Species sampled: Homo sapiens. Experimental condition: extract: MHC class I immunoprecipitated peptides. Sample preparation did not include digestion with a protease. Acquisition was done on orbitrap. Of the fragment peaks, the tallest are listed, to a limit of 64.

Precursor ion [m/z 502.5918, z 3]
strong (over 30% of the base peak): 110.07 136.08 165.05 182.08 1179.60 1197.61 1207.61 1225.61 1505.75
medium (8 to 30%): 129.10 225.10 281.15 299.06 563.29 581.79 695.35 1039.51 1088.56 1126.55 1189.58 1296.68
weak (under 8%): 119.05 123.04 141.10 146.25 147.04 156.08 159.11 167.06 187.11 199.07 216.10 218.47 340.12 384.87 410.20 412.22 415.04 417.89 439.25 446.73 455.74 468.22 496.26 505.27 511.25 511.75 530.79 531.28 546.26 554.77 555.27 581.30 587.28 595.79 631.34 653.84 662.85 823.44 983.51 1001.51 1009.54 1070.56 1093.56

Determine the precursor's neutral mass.
The value is 1504.754 Da, the product of (m/z − 1.00728) and 3.

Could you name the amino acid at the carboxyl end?
Tyrosine [Y].

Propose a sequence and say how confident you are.
- HSDKINKSESVVY: confident

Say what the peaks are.
110.07 imm. H | 136.08 imm. Y | 159.11 internal SV-CO | 182.08 y1 | 187.11 internal SV | 225.10 b2 | 281.15 y2 | 340.12 b3 | 412.22 b7^2+ | 446.73 b8-H2O^2+ | 455.74 b8^2+ | 468.22 b4 | 511.75 b9-NH3^2+ | 554.77 b10-H2O^2+ | 563.29 b5-H2O | 581.30 b5 | 653.84 b12-H2O^2+ | 662.85 b12^2+ | 695.35 b6 | 823.44 b7 | 1039.51 b9 | 1126.55 b10 | 1197.61 a11 | 1207.61 b11-H2O | 1225.61 b11 | 1505.75 parent

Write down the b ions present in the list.
b2, b3, b4, b5, b6, b7, b8, b9, b10, b11 and b12.

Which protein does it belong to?
Myelin protein zero-like protein 1 (MPZL1, O95297), residues 251 to 263.

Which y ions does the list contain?
y1 and y2.

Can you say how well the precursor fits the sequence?
A theoretical m/z of 502.5913 puts the error at +0.9 ppm.